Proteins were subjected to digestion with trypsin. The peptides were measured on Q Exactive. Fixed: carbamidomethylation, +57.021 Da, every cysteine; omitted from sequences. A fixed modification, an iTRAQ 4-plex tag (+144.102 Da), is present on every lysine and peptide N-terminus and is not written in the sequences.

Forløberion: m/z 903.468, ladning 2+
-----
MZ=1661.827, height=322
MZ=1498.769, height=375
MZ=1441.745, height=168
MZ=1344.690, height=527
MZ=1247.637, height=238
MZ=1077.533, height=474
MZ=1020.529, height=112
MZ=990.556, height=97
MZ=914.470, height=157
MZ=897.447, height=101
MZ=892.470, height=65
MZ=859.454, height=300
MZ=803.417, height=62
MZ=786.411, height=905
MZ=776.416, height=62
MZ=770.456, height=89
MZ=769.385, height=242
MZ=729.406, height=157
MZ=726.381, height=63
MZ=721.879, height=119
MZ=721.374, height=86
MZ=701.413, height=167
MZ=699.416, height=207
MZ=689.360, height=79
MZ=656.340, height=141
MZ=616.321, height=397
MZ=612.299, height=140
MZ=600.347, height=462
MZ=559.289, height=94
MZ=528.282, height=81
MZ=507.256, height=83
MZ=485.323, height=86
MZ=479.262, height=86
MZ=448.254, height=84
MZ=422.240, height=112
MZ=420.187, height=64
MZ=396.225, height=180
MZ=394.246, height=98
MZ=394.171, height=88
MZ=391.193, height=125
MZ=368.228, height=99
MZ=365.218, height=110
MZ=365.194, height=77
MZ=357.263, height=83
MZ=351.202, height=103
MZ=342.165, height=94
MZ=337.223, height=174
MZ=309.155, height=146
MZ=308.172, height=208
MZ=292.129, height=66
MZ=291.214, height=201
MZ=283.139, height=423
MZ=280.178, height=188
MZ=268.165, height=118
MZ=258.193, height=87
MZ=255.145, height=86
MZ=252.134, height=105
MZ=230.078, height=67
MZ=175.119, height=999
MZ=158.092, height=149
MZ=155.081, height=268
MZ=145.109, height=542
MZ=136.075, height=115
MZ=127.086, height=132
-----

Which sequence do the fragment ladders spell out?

At charge 2+, a precursor m/z of 903.468 gives a neutral mass of 1804.921 Da.

The y series is read from the C-terminus and starts from water plus a proton (19.018):
y1 175.119: +156.101 = R
y3 391.193: +216.074 = a gap that fits D + T, or E + S (order open)
y ion 689.360: +298.167 = a gap, not read here
y ion 786.411: +97.051 = P
y ion 914.470: +128.059 = Q
y ion 1077.533: +163.063 = Y
y ion 1247.637: +170.104 = a gap that fits A + V, or G + L/I (order open)
y ion 1344.690: +97.053 = P
y ion 1441.745: +97.055 = P
y ion 1498.769: +57.024 = G
Beyond the last y ion, up to the whole peptide (MH+): 307.16 = Y with the terminal +144.10

b series (read from the N-terminus; start 1.007, a proton):
b1 308.172: +307.165 = Y with the terminal +144.10
b2 365.194: +57.022 = G
b ion 616.321: +251.127 = a gap, not read here
b ion 729.406: +113.085 = L/I
b ion 892.470: +163.064 = Y
b ion 1020.529: +128.059 = Q

The complement of y 1247.637 lies 57.02 from b 616.321: G

That gives YGPPGLYQP[gap 298.167][gap 216.074]R; these steps do not settle the rest. L is written for L/I.

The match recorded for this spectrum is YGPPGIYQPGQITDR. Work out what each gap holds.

298.167: GQI, 298.164 by calculation
216.074: TD, 216.075 by calculation
The whole peptide comes to 1804.923 Da, against 1804.921 measured.

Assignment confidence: firm, 99%
Ions assigned: 127.086 -> GP-CO internal | 136.075 -> imm. Y | 145.109 -> cleaved tag | 155.081 -> GP internal | 158.092 -> y1-NH3 | 175.119 -> y1 | 252.134 -> GPP internal | 268.165 -> PGI internal | 280.178 -> a1 | 283.139 -> QPG internal | 292.129 -> YQ internal | 308.172 -> b1 | 309.155 -> GPPG internal | 365.194 -> b2 | 365.218 -> PPGI internal | 391.193 -> y3 | 396.225 -> PGQI internal | 528.282 -> PPGIY internal | 559.289 -> PGIYQ internal | 612.299 -> PGQITD internal | 616.321 -> b5 | 656.340 -> PPGIYQ internal | 689.360 -> y6 | 701.413 -> a6 | 721.374 -> y13++ | 721.879 -> y13++ 13C | 729.406 -> b6 | 769.385 -> y7-NH3 | 786.411 -> y7 | 892.470 -> b7 | 897.447 -> y8-NH3 | 914.470 -> y8 | 1020.529 -> b8 | 1077.533 -> y9 | 1247.637 -> y11 | 1344.690 -> y12 | 1441.745 -> y13 | 1498.769 -> y14